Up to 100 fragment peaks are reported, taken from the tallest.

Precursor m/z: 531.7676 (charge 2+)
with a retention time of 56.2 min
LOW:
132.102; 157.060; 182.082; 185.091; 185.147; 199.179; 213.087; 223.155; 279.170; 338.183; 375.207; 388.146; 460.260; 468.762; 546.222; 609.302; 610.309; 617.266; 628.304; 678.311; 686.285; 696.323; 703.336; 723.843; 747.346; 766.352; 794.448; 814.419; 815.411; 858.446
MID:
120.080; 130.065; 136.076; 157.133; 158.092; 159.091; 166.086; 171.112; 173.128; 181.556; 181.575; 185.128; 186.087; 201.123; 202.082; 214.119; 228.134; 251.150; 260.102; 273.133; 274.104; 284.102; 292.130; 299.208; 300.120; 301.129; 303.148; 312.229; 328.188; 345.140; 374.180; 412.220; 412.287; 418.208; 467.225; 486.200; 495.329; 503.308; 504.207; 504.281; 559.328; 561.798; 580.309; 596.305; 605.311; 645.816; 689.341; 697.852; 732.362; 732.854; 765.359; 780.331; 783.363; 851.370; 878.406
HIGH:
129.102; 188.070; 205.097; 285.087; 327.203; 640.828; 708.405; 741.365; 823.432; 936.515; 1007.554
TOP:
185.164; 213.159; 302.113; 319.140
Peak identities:
ion	m/z
y1	205.097
y2	292.130
y4	504.207
y7	878.406
b2	185.128
b4	412.287
b5	559.328
b8	858.446
y4-H2O	486.200
b5-CH4SO	495.329
a2	157.133
Imm-W	159.091
Candidate: ALKVM(+15.99)PDSW
Probability correct: 90%
Modifications: oxidation on M5
Molecular formula: C48H75N11O14S
Precursor error: -0.9 ppm
Intensity explained: 10%
Backbone bonds with an ion: 5 of 8
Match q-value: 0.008
Protein match: Phosphatidylserine lipase ABHD16A (ABHD16A, O95870)
Species: Homo sapiens
Measured neutral mass: 1061.521 Da

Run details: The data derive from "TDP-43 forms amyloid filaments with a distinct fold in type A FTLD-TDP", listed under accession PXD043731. The sample was prepared from Homo sapiens. enzyme=chymotrypsin. The instrument was Orbitrap Eclipse, and the fragmentation method was HCD.